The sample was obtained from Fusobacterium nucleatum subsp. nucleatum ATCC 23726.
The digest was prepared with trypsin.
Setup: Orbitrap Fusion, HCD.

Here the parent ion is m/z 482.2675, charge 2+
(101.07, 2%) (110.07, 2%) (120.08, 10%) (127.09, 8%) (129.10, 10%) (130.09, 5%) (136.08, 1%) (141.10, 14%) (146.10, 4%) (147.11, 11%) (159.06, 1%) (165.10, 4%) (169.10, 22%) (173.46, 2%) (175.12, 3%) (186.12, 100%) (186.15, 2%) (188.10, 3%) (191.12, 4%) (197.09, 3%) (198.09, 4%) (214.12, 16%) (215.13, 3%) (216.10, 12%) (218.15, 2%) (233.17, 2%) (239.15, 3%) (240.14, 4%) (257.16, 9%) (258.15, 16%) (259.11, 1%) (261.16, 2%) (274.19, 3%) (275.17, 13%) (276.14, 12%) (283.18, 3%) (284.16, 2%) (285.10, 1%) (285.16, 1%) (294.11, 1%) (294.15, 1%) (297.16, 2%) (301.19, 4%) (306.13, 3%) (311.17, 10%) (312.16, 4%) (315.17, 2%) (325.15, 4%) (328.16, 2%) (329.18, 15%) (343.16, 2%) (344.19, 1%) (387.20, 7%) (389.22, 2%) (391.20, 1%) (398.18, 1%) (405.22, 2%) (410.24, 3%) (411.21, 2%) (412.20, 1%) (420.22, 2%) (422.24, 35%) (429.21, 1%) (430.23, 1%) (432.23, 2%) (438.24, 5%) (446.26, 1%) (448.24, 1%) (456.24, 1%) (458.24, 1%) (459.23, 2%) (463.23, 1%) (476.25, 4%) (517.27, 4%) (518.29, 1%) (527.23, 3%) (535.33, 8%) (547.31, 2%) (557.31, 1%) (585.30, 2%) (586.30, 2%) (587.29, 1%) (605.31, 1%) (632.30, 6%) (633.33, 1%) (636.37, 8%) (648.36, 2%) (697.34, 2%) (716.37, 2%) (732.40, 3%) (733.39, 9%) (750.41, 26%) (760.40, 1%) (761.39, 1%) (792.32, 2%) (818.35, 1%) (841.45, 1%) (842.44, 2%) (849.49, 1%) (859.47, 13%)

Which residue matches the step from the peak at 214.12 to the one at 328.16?
The step is 114.04; asparagine (N) has residue mass 114.04 and matches it.

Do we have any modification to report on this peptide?
Nope.

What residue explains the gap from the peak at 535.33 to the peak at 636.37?
Gap 101.04: threonine (T), residue mass 101.05.

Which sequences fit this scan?
1. NVNTIFQK - 99%

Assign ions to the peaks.
m/z 186.12: a2
m/z 422.24: y3
m/z 750.41: y6
m/z 214.12: b2
m/z 258.15: y2-NH3
m/z 329.18: internal NTI
m/z 275.17: y2
m/z 276.14: internal FQ
m/z 216.10: internal NT
m/z 147.11: y1
m/z 129.10: y1-H2O
m/z 311.17: internal NTI-H2O
m/z 120.08: imm. F
m/z 257.16: y2-H2O
m/z 733.39: y6-NH3
m/z 535.33: y4
m/z 636.37: y5
m/z 130.09: y1-NH3
m/z 198.09: internal NT-H2O
m/z 476.25: internal NTIF
m/z 732.40: y6-H2O
m/z 197.09: b2-NH3
m/z 188.10: internal NT-CO
m/z 328.16: b3
m/z 315.17: internal VNT
m/z 405.22: y3-NH3
m/z 389.22: internal IFQ
m/z 101.07: imm. Q
m/z 261.16: internal IF
m/z 297.16: internal VNT-H2O
m/z 233.17: internal IF-CO
m/z 429.21: b4
m/z 849.49: y7
m/z 518.29: y4-NH3
Probably co-isolated: HM(ox)LELGVTTVEAK [z=3] - y2 218.15, b2 285.10, b3 398.18, y4 446.26, b4 527.23, y5 547.31, y6 648.36, b6 697.34